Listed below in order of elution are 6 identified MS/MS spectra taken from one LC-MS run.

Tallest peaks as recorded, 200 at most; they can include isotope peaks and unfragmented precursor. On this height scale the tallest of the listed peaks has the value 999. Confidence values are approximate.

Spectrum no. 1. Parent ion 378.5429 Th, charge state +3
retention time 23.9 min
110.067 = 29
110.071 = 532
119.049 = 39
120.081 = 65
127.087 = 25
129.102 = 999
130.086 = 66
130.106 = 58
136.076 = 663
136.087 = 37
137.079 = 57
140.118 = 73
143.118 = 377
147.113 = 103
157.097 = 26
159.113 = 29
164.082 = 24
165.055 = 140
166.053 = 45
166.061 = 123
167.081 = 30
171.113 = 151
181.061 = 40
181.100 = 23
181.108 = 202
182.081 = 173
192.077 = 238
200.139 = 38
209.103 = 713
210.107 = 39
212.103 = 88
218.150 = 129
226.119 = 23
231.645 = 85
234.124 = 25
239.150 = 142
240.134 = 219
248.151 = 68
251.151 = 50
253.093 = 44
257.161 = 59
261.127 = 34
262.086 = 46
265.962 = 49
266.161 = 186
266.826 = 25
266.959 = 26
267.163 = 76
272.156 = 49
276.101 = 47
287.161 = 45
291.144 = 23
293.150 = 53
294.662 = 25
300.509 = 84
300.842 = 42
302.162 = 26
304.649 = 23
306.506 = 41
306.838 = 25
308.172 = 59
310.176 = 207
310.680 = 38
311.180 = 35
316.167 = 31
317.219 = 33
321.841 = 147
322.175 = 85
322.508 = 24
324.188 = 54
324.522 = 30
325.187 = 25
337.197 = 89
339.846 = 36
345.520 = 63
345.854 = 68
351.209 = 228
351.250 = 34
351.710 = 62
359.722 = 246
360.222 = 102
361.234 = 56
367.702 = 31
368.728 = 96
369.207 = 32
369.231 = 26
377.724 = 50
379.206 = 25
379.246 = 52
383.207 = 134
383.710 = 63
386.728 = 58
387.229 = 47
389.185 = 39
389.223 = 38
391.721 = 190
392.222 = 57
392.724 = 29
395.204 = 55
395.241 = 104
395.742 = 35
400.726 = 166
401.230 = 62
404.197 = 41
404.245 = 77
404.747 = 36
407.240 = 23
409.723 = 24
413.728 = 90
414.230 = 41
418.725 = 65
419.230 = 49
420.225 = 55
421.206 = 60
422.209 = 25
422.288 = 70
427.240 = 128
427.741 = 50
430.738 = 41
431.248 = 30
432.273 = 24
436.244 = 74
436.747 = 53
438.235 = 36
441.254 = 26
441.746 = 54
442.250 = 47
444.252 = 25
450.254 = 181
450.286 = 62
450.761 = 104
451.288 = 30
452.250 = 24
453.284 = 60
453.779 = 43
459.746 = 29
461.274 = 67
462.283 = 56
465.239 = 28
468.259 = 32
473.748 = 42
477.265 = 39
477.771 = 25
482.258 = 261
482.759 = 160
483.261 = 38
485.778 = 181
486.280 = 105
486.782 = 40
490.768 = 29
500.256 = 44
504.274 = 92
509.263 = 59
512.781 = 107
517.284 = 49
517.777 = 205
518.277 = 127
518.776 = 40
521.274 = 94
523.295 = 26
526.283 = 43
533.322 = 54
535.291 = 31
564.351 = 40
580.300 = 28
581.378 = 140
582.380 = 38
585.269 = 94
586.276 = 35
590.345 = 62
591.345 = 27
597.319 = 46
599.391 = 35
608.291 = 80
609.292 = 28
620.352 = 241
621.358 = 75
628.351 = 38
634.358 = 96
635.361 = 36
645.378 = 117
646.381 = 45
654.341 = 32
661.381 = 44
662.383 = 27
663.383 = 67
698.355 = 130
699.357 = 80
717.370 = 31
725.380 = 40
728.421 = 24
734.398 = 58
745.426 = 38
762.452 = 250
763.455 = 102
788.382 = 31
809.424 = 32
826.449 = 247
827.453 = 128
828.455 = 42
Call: VAHKIM[Oxidation]QKY, confident, 99%
Molecular formula: C51H84N14O13S; Calculated monoisotopic mass: 1132.6063 Da; Precursor error: +0.5 ppm; Source protein: Splicing factor 45 (RBM17, Q96I25); Protein's organism: Homo sapiens; Precursor neutral mass: 1132.607 Da
Peak identities: immonium Y 136.076; immonium H 110.071; a2 143.118; y7++ 482.258; y6-CH4SO 762.452; y6 826.449; y2 310.176; y8++ 517.777; y8-CH4SO++ 485.778; y1 182.081; y7++ isotope 482.759; b2 171.113; y7+++ 321.841; y5 698.355; y6 isotope 827.453; y8++ isotope 518.277; y8-CH4SO++ isotope 486.280; y6-CH4SO isotope 763.455; y5-CH4SO 634.358; y4-CH4SO 521.274; y4 585.269; y6++ 413.728; internal AHK 337.197; y7+++ isotope 322.175; y5 isotope 699.357; y8+++ isotope 345.854; y8+++ 345.520; internal AHKI 450.286; y3-NH3 421.206; y8-NH3++ 509.263; b3 308.172; immonium Y isotope 137.079; y3-H2O 420.225; y2-NH3 293.150; internal HKI 379.246; internal KIM[Oxidation]Q 517.284; internal HKIM[Oxidation] 526.283; y6 2nd isotope 828.455; y7-NH3++ 473.748; internal M[Oxidation]QK 404.197; y6++ isotope 414.230; y8-CH4SO++ 2nd isotope 486.782; y8++ 2nd isotope 518.776; internal IM[Oxidation]Q 389.185; y7++ 2nd isotope 483.261; internal KIM[Oxidation] 389.223; y5-CH4SO isotope 635.361; y3 438.235; y4 isotope 586.276; y2 isotope 311.180; b8-NH3++ 468.259; y6-NH3 809.424; internal AHKI isotope 451.288; y3-NH3 isotope 422.209; y7+++ 2nd isotope 322.508

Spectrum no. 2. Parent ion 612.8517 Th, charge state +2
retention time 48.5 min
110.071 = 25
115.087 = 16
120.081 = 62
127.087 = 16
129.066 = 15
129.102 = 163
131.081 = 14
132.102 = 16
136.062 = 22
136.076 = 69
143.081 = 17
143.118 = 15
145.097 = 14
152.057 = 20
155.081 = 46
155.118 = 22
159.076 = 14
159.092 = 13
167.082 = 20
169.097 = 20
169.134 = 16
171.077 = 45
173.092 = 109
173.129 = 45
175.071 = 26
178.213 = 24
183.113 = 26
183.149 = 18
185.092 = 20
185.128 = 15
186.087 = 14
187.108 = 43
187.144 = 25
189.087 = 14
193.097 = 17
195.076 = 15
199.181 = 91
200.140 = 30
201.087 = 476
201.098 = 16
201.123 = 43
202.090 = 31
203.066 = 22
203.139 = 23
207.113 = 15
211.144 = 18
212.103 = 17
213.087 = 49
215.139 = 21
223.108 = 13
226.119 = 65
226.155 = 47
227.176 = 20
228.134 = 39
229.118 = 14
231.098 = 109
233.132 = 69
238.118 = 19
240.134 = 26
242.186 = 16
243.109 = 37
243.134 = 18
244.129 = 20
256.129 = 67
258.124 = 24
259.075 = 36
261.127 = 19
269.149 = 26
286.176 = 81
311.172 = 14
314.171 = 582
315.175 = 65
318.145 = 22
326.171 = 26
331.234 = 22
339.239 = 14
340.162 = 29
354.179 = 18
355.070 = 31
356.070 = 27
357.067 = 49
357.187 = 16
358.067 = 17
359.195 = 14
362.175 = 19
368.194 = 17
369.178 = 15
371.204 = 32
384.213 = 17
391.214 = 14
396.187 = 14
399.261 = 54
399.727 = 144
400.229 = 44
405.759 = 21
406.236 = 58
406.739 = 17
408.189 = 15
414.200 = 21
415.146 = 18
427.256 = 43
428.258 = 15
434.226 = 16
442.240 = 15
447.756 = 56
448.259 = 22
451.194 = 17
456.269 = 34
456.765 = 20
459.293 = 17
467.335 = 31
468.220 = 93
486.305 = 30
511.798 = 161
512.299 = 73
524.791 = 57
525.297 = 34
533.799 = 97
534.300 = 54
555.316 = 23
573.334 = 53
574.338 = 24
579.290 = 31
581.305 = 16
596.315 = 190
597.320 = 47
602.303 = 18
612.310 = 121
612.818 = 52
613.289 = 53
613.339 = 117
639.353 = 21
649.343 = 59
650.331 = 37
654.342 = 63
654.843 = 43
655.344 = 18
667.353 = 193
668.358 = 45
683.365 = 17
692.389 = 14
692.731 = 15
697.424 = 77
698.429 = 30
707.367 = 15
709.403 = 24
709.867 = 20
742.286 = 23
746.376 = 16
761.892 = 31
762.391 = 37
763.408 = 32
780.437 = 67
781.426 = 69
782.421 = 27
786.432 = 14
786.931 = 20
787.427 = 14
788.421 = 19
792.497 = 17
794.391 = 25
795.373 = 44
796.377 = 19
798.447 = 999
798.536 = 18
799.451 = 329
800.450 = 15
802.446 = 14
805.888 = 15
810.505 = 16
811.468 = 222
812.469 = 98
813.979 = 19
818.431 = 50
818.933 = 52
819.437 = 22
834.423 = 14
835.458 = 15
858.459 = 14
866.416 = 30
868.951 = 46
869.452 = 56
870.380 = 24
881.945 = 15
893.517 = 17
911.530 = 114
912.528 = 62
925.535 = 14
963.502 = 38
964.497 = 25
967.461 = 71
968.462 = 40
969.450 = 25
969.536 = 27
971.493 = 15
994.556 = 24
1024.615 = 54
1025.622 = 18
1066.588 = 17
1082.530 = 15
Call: AEIIPQNQKAI, confident, 99%
Molecular formula: C54H93N15O17; Calculated monoisotopic mass: 1223.6874 Da; Precursor error: +1.2 ppm; Source protein: ATP synthase peripheral stalk subunit d, mitochondrial (ATP5PD, O75947); Protein's organism: Homo sapiens; Precursor neutral mass: 1223.689 Da
Peak identities: y7 798.447; b3 314.171; b2 201.087; y7 isotope 799.451; internal PQNQKA 667.353; internal PQNQK 596.315; y7++ 399.727; y8 911.530; a2 173.092; internal PQNQ 468.220; internal II-CO 199.181; a3 286.176; y7-NH3 781.426; b3 isotope 315.175; internal PQ 226.119; y8 isotope 912.528; y8-NH3++ 447.756; a4 399.261; y9 1024.615; y5 573.334; internal PQNQK isotope 597.320; internal PQNQKA isotope 668.358; y7++ isotope 400.229; b4 427.256; internal QN 243.109; y8++ 456.269; internal NQK 371.204; b2 isotope 202.090; internal KA 200.140; internal PQN 340.162; y5 isotope 574.338; y2 203.139; y8-NH3++ isotope 448.259; y3 331.234; internal EI-CO 215.139; internal II 227.176; y9 isotope 1025.622; internal IP 211.144; internal EI 243.134; internal IP-CO 183.149; y4 459.293; y1 132.102; b4 isotope 428.258; y2-H2O 185.128; internal NQKA 442.240; y7 2nd isotope 800.450; y7-NH3++ 391.214

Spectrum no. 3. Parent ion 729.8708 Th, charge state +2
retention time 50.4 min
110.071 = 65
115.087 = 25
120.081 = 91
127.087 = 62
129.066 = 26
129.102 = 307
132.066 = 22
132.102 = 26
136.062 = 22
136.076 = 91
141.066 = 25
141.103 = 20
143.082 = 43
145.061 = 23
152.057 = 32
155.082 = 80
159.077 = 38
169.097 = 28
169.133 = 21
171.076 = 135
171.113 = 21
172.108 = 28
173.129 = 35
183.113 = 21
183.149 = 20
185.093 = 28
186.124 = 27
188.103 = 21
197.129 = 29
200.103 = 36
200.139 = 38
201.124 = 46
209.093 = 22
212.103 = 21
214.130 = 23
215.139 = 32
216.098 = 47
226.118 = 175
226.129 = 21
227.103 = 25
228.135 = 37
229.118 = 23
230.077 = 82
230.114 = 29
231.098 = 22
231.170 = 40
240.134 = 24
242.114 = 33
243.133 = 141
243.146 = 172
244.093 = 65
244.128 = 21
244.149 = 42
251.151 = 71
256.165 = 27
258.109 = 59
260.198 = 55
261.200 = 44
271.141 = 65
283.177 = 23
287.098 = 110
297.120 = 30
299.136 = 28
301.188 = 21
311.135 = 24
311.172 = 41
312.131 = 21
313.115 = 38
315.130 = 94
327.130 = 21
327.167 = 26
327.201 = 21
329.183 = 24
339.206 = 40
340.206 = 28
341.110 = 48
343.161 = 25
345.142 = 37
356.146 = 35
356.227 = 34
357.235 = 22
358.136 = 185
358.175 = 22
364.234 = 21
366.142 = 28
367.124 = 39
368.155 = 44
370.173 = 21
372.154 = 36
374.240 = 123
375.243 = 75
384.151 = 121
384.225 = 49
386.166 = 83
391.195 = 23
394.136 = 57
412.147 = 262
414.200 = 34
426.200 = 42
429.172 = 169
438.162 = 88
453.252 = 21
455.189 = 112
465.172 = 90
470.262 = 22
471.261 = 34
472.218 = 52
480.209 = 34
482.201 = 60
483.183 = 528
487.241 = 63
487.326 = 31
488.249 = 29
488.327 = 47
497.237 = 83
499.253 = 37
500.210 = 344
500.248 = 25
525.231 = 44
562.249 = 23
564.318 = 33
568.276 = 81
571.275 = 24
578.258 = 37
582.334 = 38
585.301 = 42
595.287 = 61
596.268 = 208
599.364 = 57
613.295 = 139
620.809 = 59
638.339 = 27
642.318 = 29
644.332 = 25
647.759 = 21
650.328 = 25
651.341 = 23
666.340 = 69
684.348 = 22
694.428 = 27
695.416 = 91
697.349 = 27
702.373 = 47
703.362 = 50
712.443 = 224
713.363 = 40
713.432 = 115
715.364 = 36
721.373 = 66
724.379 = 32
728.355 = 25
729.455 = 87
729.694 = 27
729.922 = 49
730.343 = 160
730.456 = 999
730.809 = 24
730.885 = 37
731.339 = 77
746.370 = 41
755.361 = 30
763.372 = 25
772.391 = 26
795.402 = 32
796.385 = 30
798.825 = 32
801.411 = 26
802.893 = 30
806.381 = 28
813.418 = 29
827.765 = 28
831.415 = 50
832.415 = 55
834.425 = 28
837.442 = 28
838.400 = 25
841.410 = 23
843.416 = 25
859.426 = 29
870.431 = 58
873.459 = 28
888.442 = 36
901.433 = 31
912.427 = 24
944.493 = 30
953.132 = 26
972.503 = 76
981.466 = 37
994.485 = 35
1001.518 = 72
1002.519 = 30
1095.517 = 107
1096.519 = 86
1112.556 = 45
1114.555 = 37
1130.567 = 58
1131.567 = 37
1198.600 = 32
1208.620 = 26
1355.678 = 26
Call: LSQEGLEKSPEEI, probable, 90%
Molecular formula: C62H103N15O25; Calculated monoisotopic mass: 1457.7250 Da; Precursor error: +1.4 ppm; Source protein: 3-mercaptopyruvate sulfurtransferase (MPST, P25325); Protein's organism: Homo sapiens; Precursor neutral mass: 1457.727 Da
Peak identities: y2-H2O 243.133; b5-H2O 497.237; b9 972.503; y9 1001.518; y4 487.241; y11-H2O++ 620.809; y10 1130.567; y7 831.415; y6 702.373; b2 201.124; y10-H2O 1112.556; b3-H2O 311.172; y10 isotope 1131.567; a2 173.129; b11 1198.600; y8 944.493; y9 isotope 1002.519; y4 isotope 488.249; y1 132.102; b3 329.183; a3 301.188; b2-H2O 183.113

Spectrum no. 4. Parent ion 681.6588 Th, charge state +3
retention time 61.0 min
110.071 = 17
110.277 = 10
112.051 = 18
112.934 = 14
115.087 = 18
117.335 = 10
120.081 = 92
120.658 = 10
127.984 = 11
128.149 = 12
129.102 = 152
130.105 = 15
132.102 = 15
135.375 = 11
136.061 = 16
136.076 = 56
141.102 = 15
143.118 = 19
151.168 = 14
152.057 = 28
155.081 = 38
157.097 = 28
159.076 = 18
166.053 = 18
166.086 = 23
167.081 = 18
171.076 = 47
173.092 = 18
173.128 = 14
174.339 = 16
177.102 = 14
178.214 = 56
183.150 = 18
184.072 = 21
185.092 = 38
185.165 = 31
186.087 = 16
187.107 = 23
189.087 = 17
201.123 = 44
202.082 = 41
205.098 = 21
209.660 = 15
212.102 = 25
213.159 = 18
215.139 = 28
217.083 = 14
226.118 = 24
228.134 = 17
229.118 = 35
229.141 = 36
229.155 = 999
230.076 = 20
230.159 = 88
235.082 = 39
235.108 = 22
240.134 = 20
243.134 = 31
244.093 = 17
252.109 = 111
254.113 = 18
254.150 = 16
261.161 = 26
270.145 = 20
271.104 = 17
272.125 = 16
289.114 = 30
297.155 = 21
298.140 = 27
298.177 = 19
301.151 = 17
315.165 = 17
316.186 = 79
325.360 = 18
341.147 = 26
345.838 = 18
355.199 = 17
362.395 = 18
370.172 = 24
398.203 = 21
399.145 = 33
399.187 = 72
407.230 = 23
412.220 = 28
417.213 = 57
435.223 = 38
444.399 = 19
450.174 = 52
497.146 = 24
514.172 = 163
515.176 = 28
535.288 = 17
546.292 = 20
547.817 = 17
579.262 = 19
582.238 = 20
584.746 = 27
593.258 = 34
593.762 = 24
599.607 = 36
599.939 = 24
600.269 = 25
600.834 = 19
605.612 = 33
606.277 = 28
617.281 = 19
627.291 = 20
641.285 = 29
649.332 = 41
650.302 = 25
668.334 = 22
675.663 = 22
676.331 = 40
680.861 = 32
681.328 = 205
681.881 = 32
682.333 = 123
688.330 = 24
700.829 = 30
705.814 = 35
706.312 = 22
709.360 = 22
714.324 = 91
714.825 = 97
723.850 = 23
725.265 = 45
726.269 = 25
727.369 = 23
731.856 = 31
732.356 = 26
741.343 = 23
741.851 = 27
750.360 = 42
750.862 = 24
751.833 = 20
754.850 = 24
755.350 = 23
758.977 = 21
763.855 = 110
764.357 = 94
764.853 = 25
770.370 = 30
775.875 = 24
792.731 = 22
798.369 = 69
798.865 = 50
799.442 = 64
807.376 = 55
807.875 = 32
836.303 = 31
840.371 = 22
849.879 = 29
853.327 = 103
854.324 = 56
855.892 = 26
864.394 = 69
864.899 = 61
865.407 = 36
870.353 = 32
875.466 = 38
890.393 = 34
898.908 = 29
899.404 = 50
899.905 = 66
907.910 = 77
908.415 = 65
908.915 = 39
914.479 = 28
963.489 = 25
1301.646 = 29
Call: NHM[Oxidation]DPNQKGFLEVSNSPL, confident, 99%
Molecular formula: C87H135N25O30S; Calculated monoisotopic mass: 2041.9527 Da; Precursor error: +0.9 ppm; Source protein: 2-oxoadipate dehydrogenase complex component E1 (DHTKD1, Q96HY7); Protein's organism: Homo sapiens; Precursor neutral mass: 2041.955 Da
Peak identities: y2 229.155; b4 514.172; b2 252.109; b13++ 763.855; b7 853.327; b12++ isotope 714.825; b13++ isotope 764.357; immonium F 120.081; b12++ 714.324; y2 isotope 230.159; y3 316.186; b16++ 907.910; b15++ 864.394; b14-H2O++ 798.369; b16-NH3++ isotope 899.905; b16++ isotope 908.415; b15++ isotope 864.899; b7 isotope 854.324; b14++ 807.376; b4-CH4SO 450.174; b14-H2O++ isotope 798.865; b16-NH3++ 899.404; b6 725.265; internal EV-CO 201.123; internal SN 202.082; b16++ 2nd isotope 908.915; b2-NH3 235.082; internal SP 185.092; b15++ 2nd isotope 865.407; b12-NH3++ 705.814; internal EV 229.118; b10++ 593.258; b3 399.145; b14++ isotope 807.875; internal LE 243.134; b7-NH3 836.303; internal SNS 289.114; b11-NH3++ 641.285; b16-H2O++ 898.908; internal LE-CO 215.139; y4-H2O 412.220; b4 isotope 515.176; internal SP-CO 157.097; b10-NH3++ 584.746; internal FL 261.161; internal PN 212.102; b13++ 2nd isotope 764.853; b6 isotope 726.269; b10++ isotope 593.762; b4-NH3 497.146; b13-H2O++ 754.850; b13-H2O++ isotope 755.350; internal VS 187.107; y7-H2O 727.369; prec-H2O+++ 675.663; b12-NH3++ isotope 706.312; internal GF 205.098; internal SN-H2O 184.072; y3-H2O 298.177; internal SP-H2O 167.081; internal SNS-H2O 271.104; internal VSN 301.151; immonium H 110.071; y1 132.102; internal GF-CO 177.102

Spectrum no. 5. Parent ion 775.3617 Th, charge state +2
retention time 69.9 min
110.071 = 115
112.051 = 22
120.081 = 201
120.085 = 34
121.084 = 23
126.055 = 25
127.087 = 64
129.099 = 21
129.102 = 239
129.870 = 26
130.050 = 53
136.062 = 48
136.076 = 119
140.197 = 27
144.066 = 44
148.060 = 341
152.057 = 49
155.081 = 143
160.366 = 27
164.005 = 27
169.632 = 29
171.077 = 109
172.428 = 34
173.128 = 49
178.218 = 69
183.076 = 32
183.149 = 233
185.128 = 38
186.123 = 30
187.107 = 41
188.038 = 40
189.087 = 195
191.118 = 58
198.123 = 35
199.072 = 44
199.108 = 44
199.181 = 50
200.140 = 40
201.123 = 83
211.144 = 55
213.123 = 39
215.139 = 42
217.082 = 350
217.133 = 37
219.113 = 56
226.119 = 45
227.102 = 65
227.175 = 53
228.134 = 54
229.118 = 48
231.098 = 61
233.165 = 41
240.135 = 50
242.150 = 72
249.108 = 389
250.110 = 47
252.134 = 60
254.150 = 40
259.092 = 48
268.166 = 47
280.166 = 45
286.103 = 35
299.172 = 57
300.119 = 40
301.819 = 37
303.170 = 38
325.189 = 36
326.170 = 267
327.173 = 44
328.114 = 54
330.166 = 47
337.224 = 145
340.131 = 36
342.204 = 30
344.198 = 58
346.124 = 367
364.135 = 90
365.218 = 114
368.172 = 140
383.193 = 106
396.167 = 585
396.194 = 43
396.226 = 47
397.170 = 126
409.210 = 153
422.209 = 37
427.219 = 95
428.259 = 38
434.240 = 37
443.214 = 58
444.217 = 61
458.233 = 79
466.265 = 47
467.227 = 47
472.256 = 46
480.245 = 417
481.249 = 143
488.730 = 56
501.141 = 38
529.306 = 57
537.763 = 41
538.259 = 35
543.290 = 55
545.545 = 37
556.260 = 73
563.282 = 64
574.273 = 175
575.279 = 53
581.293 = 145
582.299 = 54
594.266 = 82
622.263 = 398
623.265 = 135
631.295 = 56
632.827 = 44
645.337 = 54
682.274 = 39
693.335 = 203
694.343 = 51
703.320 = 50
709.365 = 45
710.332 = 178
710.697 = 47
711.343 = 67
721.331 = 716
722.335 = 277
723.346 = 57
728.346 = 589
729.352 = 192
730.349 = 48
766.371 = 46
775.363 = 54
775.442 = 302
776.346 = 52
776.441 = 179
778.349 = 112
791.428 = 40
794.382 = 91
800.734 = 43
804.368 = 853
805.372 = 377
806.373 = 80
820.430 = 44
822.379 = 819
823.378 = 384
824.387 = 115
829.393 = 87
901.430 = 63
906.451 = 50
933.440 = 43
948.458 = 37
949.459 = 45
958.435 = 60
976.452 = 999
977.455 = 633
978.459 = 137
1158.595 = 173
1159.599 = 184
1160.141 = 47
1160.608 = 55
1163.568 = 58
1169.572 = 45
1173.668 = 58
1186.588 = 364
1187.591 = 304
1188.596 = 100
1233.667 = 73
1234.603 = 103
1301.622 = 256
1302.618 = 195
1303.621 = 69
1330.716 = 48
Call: [Gln->pyro-Glu]-QFHPEVTPGPIDTE, confident, 99%
Molecular formula: C70H100N16O24; Calculated monoisotopic mass: 1548.7096 Da; Precursor error: -0.5 ppm; Source protein: Carbamoyl-phosphate synthase [ammonia], mitochondrial (CPS1, P31327); Protein's organism: Homo sapiens; Precursor neutral mass: 1548.709 Da
Peak identities: b9 976.452; b7-H2O 804.368; b7 822.379; b6 721.331; b9 isotope 977.455; y7 728.346; b3 396.167; internal PGPID 480.245; b5 622.263; y2 249.108; b7 isotope 823.378; b7-H2O isotope 805.372; y3-H2O 346.124; b11 1186.588; internal DT 217.082; y1 148.060; b11 isotope 1187.591; b6 isotope 722.335; internal PEV 326.170; b12 1301.622; internal PI-CO 183.149; a6 693.335; immonium F 120.081; internal DT-CO 189.087; b12 isotope 1302.618; y7 isotope 729.352; a11 isotope 1159.599; y7-H2O 710.332; y5 574.273; a11 1158.595; internal PEVTPG 581.293; internal PGPID isotope 481.249; internal PG 155.081; a3 368.172; b9 2nd isotope 978.459; b5 isotope 623.265; b3 isotope 397.170; immonium H 110.071; b7 2nd isotope 824.387; internal PGPI 365.218; internal GPID 383.193; b11 2nd isotope 1188.596; internal PEVT 427.219; a7 794.382; y3 364.135; y8 829.393; internal VT 201.123; a5 594.266; b7-H2O 2nd isotope 806.373; y5-H2O 556.260; b12 2nd isotope 1303.621; internal PE 227.102; internal PG-CO 127.087; y2-H2O 231.098; internal PGP 252.134; b9-H2O 958.435; y6 631.295; b9++ 488.730; internal PI 211.144; a11 2nd isotope 1160.608; internal PEVTPG isotope 582.299; prec++ 775.363; y5 isotope 575.279; y1-H2O 130.050; a6 isotope 694.343; b6-H2O 703.320; internal VT-CO 173.128; internal EV 229.118; y7 2nd isotope 730.349; internal EVT 330.166; y2 isotope 250.110; internal GPI 268.166; b11-NH3 1169.572; internal PEV isotope 327.173; internal TP 199.108; internal DT-H2O 199.072; a9 948.458; immonium F isotope 121.084

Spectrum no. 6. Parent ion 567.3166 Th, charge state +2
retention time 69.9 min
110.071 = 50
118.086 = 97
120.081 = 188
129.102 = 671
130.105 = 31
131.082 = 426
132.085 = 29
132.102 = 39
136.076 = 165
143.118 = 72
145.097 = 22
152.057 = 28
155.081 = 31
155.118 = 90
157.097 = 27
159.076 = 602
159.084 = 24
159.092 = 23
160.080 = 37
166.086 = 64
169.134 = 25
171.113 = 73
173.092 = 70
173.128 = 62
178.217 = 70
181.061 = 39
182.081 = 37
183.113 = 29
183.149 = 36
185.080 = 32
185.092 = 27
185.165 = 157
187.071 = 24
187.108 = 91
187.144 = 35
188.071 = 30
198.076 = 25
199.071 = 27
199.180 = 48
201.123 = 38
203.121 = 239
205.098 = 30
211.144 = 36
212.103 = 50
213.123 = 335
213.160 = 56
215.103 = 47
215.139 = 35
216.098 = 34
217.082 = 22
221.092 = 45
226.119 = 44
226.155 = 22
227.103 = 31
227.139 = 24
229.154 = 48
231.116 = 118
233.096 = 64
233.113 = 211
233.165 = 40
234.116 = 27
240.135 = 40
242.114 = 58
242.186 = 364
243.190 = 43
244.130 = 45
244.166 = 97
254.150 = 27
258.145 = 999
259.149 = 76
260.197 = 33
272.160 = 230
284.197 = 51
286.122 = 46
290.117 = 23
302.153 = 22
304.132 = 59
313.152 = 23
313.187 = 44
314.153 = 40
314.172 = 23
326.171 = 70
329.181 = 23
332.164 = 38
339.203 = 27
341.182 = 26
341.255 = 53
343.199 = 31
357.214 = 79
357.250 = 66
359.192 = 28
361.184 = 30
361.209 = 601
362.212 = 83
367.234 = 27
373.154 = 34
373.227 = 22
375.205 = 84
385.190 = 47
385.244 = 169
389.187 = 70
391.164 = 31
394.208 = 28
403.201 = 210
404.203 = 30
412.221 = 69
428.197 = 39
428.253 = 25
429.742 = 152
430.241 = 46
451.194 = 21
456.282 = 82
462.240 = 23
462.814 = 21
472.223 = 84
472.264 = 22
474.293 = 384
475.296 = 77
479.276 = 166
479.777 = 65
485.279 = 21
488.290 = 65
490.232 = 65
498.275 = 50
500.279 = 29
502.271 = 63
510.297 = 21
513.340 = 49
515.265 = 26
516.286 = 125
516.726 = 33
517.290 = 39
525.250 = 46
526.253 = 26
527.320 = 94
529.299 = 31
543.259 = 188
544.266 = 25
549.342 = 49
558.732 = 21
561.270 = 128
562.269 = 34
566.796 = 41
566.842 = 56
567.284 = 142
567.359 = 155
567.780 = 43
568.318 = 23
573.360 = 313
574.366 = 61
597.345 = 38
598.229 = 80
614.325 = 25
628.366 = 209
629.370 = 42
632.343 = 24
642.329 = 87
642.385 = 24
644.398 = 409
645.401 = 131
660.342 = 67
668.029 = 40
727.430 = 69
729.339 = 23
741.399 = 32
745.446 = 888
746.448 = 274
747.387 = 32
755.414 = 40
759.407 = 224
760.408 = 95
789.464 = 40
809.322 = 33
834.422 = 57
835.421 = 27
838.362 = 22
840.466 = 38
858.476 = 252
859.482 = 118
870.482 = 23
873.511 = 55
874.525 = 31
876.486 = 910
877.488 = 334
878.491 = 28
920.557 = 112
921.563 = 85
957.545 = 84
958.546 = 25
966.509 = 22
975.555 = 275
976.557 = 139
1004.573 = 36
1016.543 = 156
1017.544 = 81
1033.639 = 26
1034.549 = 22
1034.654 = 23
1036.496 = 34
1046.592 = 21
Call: SAVMTAVLKDV, confident, 99%
Molecular formula: C49H88N12O16S; Calculated monoisotopic mass: 1132.6162 Da; Precursor error: +2.2 ppm; Source protein: 3-ketoacyl-CoA thiolase, peroxisomal (ACAA1, P09110); Protein's organism: Homo sapiens; Precursor neutral mass: 1132.619 Da
Peak identities: b3 258.145; y8 876.486; y7 745.446; b2 159.076; y3 361.209; a2 131.082; y6 644.398; y4 474.293; internal LK 242.186; y8 isotope 877.488; y5 573.360; y9 975.555; y7 isotope 746.448; y8-H2O 858.476; internal VM-CO 203.121; internal TAV 272.160; y2 233.113; internal AVMT 403.201; b6-H2O 543.259; internal TAVL 385.244; y9-H2O++ 479.276; internal VL-CO 185.165; b10 1016.543; y8-H2O++ 429.742; y9 isotope 976.557; y6 isotope 645.401; b6 561.270; internal VM 231.116; y8-H2O isotope 859.482; y1 118.086; b7-H2O 642.329; b5-H2O 472.223; y9-H2O 957.545; y3 isotope 362.212; y4-H2O 456.282; b10 isotope 1017.544; internal LKD 357.214; y4 isotope 475.296; b3 isotope 259.149; internal AV 171.113; internal AV-CO 143.118; b4 389.187; internal TA 173.092; y7-H2O 727.430; b7 660.342; b5 490.232; y9-H2O++ isotope 479.777; internal MT 233.096; y5 isotope 574.366; internal MTA 304.132; internal VL 213.160; internal VLK 341.255; internal AVL 284.197; y2-H2O 215.103; internal MTA-H2O 286.122; y8-H2O++ isotope 430.241; internal KD 244.130; internal LK isotope 243.190; b8-H2O 755.414; internal VMT-H2O 314.153; b3-H2O 240.135; internal VMT 332.164; b2 isotope 160.080; b6 isotope 562.269; y3-H2O 343.199; internal TA-H2O 155.081; internal AVMT isotope 404.203; a2 isotope 132.085; y8 2nd isotope 878.491; internal TAV-H2O 254.150; y2 isotope 234.116; y9-H2O isotope 958.546; b6-H2O isotope 544.266; a7 632.343; a5 462.240; y7++ 373.227; internal TA-CO 145.097; internal AVM 302.153; y10 1046.592

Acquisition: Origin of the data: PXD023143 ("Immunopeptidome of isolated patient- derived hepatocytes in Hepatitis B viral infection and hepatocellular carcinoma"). Sample origin: Homo sapiens. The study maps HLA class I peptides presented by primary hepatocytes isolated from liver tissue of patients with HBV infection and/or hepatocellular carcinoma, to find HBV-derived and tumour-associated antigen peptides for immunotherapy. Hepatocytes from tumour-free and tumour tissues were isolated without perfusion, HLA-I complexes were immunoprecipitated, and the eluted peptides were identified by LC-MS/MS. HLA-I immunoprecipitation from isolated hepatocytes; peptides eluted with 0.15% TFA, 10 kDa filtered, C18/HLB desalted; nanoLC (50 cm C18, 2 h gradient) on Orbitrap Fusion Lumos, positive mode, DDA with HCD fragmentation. Recorded for this sample: extract: HLA-I bound peptides (immunoprecipitation). Prep note: protease digestion skipped. The fragmentation method was HCD, and the measurements were made on Orbitrap Fusion Lumos.